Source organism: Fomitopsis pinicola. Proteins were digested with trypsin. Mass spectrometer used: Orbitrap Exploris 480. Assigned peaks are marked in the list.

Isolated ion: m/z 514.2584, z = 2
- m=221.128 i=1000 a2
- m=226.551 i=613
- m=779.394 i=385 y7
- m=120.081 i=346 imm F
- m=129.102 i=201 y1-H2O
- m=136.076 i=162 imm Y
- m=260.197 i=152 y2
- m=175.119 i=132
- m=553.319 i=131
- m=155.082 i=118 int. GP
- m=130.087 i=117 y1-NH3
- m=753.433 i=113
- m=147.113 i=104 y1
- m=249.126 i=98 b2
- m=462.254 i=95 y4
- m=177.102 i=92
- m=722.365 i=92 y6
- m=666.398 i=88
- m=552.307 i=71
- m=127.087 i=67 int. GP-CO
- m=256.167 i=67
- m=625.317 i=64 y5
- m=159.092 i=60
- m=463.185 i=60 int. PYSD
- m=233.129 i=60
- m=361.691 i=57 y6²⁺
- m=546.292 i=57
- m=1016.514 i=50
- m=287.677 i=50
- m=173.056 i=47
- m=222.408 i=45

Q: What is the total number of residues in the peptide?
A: 9 amino acid residues.

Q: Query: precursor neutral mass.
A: That works out to 1026.502 Da: (m/z − 1.00728) × 2.

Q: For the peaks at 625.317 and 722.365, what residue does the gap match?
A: Gap 97.048: proline (P), residue mass 97.053.

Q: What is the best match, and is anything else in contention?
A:
* TFGPYSDIK	almost certain

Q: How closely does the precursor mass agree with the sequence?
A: 0.0 ppm, based on a calculated m/z of 514.2584.

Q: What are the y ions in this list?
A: y1, y2, y4, y5, y6 and y7.

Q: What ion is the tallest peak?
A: Peak at m/z 221.128, assigned a2: the first 2 residues (TF), charge 1+, minus CO.